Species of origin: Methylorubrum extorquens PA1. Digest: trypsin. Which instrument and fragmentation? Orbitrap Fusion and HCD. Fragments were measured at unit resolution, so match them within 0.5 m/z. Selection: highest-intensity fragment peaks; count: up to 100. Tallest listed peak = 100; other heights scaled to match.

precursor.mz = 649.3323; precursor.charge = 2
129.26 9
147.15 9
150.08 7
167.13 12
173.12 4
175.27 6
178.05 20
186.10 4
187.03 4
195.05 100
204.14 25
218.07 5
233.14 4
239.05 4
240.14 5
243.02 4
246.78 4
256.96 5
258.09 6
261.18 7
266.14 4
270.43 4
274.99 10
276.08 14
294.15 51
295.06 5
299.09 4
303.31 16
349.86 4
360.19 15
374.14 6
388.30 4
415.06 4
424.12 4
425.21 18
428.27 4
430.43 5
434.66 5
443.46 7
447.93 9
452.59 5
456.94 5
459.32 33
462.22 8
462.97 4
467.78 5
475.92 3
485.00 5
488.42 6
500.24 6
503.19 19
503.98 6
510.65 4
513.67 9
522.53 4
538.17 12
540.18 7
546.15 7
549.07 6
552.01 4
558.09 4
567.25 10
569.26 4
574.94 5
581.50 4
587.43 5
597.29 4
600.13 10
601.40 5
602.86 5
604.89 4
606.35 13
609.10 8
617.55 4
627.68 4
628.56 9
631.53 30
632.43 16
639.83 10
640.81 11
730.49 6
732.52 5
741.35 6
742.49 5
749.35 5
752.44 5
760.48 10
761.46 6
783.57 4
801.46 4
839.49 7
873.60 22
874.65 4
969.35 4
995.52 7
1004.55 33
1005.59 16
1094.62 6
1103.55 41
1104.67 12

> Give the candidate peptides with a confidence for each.
GHVMLEGDVGVGK
P(correct): 0.99

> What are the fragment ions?
y1+ (147.15), y2+ (204.14), y3+ (303.31), y4+ (360.19), y5+ (459.32), y7+ (631.53), y8+ (760.48), y9+ (873.60), y10+ (1004.55), y11+ (1103.55), b2+ (195.05), b3+ (294.15), b4+ (425.21), b5+ (538.17), b8+ (839.49), b10+ (995.52), b11+ (1094.62), y2-H2O+ (186.10), b2-NH3+ (178.05), b3-H2O+ (276.08), a2+ (167.13), a3+ (266.14), y7+ isotope (632.43), y8+ isotope (761.46), y9+ isotope (874.65), y10+ isotope (1005.59), y11+ isotope (1104.67)

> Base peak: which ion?
Ion b2+ is the peak at m/z 195.05: the first 2 residues (GH), charge 1+.

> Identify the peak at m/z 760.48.
That peak, m/z 760.48, is y8+: the last 8 residues (EGDVGVGK), charge 1+.

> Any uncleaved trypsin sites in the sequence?
No, none.